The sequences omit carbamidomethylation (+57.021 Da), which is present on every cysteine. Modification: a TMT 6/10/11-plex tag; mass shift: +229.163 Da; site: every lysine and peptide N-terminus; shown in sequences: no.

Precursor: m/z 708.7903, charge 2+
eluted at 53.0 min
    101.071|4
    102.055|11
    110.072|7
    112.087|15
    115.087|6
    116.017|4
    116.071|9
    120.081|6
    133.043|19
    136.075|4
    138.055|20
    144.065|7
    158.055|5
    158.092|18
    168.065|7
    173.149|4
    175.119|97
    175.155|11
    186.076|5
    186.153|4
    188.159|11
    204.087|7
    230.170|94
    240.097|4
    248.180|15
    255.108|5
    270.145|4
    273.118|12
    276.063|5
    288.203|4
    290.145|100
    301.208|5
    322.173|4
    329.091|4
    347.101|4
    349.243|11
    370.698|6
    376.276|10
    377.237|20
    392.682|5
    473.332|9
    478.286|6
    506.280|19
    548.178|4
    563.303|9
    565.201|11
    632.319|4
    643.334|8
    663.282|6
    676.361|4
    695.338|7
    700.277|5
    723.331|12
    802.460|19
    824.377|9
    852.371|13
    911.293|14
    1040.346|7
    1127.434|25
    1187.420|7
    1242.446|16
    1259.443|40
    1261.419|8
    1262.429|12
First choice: FEGCECDDR, probability 0.99
Elemental formula: C53[13C]4H86N15[15N]O22S2; Calculated monoisotopic mass: 1415.5649 Da; Precursor mass error: +0.8 ppm; Matched intensity: 66%; Bonds covered: 7 of 8; From protein: Fc gamma binding protein (FCGBP, A0A3Q2I7S8); Residues: 2449-2457; Order taken from the database: C6-D7
Peak identities: y2+ = 290.145; y1+ = 175.119; intact tag = 230.170; b7+ = 1127.434; b1+ = 377.237; immonium C(cam) = 133.043; b2+ = 506.280; y1-NH3+ = 158.092; b8+ = 1242.446; immonium R-NH3 = 112.087; y7+ = 911.293; b5+ = 852.371; y2-NH3+ = 273.118; b4+ = 723.331; immonium E = 102.055; y4+ = 565.201; a1+ = 349.243; a5+ = 824.377; b3+ = 563.303; a4+ = 695.338; y8+ = 1040.346; a2+ = 478.286; immonium F = 120.081; precursor-NH3++ = 700.277; internal CD = 276.063; y4-NH3+ = 548.178; internal EGC-H2O = 329.091; internal EGC = 347.101

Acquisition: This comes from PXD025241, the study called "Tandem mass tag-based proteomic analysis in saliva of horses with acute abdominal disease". Source species: Equus caballus. The sample: material: saliva; mixed conditions: acute abdominal disease and healthy horses with pooled internal standard. Digested with trypsin. MS instrument: Q Exactive Plus.